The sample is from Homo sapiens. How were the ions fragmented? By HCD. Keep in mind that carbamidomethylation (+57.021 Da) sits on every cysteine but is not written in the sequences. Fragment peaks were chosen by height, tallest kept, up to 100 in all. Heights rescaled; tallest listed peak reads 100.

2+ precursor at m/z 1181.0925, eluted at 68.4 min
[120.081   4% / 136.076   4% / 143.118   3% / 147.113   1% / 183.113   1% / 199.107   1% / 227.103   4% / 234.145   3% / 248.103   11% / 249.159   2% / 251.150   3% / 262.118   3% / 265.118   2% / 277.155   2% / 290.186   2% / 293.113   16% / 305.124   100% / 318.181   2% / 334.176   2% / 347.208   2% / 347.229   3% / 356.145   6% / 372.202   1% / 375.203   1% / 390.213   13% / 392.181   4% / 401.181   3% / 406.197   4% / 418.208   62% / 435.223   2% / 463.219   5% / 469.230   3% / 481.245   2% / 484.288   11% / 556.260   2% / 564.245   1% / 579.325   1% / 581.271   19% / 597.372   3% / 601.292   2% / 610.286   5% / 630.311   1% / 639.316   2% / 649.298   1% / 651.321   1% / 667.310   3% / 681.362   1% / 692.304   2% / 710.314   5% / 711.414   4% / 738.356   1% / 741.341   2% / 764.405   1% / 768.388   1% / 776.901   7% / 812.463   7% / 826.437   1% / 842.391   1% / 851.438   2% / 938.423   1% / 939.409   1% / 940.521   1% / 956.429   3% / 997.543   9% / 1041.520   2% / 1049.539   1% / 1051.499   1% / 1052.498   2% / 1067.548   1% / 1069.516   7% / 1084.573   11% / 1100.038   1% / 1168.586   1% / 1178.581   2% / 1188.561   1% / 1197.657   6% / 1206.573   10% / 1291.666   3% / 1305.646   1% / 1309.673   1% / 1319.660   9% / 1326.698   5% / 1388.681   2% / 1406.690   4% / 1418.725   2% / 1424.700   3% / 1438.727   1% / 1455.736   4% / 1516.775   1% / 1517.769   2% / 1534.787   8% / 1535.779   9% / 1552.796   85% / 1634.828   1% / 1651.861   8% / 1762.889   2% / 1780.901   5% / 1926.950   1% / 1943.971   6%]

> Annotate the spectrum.
147.11 [y1+] | 234.15 [y2+] | 347.23 [y3+] | 484.29 [y4+] | 597.37 [y5+] | 711.41 [y6+] | 812.46 [y7+] | 940.52 [y8+] | 997.54 [y9+] | 1084.57 [y10+] | 1197.66 [y11+] | 1326.70 [y12+] | 1455.74 [y13+] | 1552.80 [y14+] | 776.90 [y14++] | 1651.86 [y15+] | 826.44 [y15++] | 1780.90 [y16+] | 1943.97 [y17+] | 248.10 [b2+] | 305.12 [b3+] | 418.21 [b4+] | 581.27 [b5+] | 710.31 [b6+] | 1067.55 [y10-NH3+] | 1309.67 [y12-NH3+] | 1438.73 [y13-NH3+] | 1534.79 [y14-H2O+] | 1535.78 [y14-NH3+] | 768.39 [y14-NH3++] | 1634.83 [y15-NH3+] | 1762.89 [y16-H2O+] | 1926.95 [y17-NH3+] | 692.30 [b6-H2O+] | 390.21 [a4+] | 199.11 [int. PE-CO] | 227.10 [int. PE] | 249.16 [int. IY-CO] | 251.15 [int. IH] | 265.12 [int. YE-CO] | 277.16 [int. IY] | 293.11 [int. YE] | 318.18 [int. FGI] | 334.18 [int. GIY] | 356.15 [int. PEE] | 392.18 [int. YEV] | 401.18 [int. GQTN] | 406.20 [int. IYE] | 463.22 [int. GIYE] | 469.23 [int. PEEL] | 481.25 [int. FGIY] | 556.26 [int. PEELS] | 120.08 [F immonium] | 136.08 [Y immonium]

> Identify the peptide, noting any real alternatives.
(carb)-GFGIYEVPEELSGQTNIHLSK
Assignment confidence: 0.99